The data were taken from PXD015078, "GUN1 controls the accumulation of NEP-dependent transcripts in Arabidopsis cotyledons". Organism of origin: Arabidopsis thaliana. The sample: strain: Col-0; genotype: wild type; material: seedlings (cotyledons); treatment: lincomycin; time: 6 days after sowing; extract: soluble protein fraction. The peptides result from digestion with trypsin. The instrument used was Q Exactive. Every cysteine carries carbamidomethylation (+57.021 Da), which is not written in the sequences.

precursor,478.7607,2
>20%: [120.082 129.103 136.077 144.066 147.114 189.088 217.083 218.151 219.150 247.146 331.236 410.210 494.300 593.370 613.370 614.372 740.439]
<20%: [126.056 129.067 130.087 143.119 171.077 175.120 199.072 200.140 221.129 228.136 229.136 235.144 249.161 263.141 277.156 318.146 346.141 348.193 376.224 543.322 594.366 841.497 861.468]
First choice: DTFVYLAK - 99%
Monoisotopic mass: 955.5015 Da
Error: +5.6 ppm
Intensity explained: 73%
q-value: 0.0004
Ion assignments: 120.082 (Imm-F); 129.103 (y1-H2O); 130.087 (y1-NH3); 136.077 (Imm-Y); 147.114 (y1); 189.088 (a2); 199.072 (b2-H2O); 200.140 (y2-H2O); 217.083 (b2); 218.151 (y2); 219.150 (internal FV-CO); 235.144 (internal VY-CO); 247.146 (internal FV); 249.161 (internal YL-CO); 263.141 (internal VY); 277.156 (internal YL); 331.236 (y3); 346.141 (b3-H2O); 348.193 (internal TFV); 376.224 (internal VYL); 410.210 (internal FVY); 494.300 (y4); 593.370 (y5); 740.439 (y6)